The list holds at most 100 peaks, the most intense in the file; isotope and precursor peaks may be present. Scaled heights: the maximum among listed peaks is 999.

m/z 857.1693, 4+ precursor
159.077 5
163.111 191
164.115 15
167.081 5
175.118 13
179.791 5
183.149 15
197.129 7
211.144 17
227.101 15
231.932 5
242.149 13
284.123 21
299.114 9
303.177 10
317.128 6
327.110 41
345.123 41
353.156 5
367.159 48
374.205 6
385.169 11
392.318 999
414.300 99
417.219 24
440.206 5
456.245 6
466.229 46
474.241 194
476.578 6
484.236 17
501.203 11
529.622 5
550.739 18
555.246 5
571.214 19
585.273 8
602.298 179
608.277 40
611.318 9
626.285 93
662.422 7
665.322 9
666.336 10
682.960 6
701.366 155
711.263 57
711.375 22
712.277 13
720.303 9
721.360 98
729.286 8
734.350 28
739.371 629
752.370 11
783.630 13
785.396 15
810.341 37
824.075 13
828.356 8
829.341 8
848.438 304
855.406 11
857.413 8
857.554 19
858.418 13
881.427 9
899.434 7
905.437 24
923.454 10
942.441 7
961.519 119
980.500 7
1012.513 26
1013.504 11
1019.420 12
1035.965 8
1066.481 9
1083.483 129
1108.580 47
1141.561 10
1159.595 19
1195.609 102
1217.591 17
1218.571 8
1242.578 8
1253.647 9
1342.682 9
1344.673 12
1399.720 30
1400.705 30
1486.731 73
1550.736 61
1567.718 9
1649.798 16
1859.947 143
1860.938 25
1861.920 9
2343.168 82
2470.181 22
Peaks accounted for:
- y1 +R, 175.12
- y2 +Q, 303.18
- y3 +N, 417.22
- y4 +G, 474.24
- y5 +Q, 602.30
- y6 +V, 701.37
- y7 +F, 848.44
- y8 +L, 961.52
- y9 +F, 1108.58
- y10 +S, 1195.61
- y11 +F, 1342.68
- y12 +G, 1399.72
- y13 +S, 1486.73
- y14 +Y, 1649.80
- y16 +PL, 1859.95
- y21, 2343.17
- y25++, 1400.71
- b3 +HSQ, 353.16
- b5 +TT, 555.25
- b6 +A, 626.29
- b7 +I, 739.37
- b9 +PS, 923.45
- b10 +C(cam), 1083.48
- y5-NH3, 585.27
- b6-H2O, 608.28
- b7-H2O, 721.36
- b9-H2O, 905.44
- a7, 711.38
- internal-GT, 159.08
- internal-IP-CO, 183.15
- internal-VP, 197.13
- internal-IP, 211.14
- internal-PE, 227.10
- internal-PEG, 284.12
- internal-PSC(cam)-H2O, 327.11
- internal-PSC(cam), 345.12
- internal-PLY, 374.21
- internal-PEGT, 385.17
- internal-PEGTV, 484.24
- internal-PSC(cam)PE, 571.21
- internal-PLYSGF, 665.32
- y16 iso1, 1860.94
Proposed sequence: HSQTTAIPSC(cam)PEGTVPLYSGFSFLFVQGNQR - 99%
PTMs: carbamidomethylation on C10
Mass error: -0.9 ppm
Taxon: Homo sapiens
Observed mass: 3424.648 Da
Residues whose order the peaks leave open: H1-Q3, P8-S9, P11-V15, P16-L17

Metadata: The sample was taken from Homo sapiens. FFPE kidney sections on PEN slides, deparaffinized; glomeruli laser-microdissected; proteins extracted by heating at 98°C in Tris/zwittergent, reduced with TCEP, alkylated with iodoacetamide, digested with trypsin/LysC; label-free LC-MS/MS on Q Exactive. Experimental condition: material: kidney glomeruli (laser-microdissected, FFPE biopsy); clinical group: minimal change disease. Peptides were generated by digestion with trypsin. For these measurements the instrument was Q Exactive.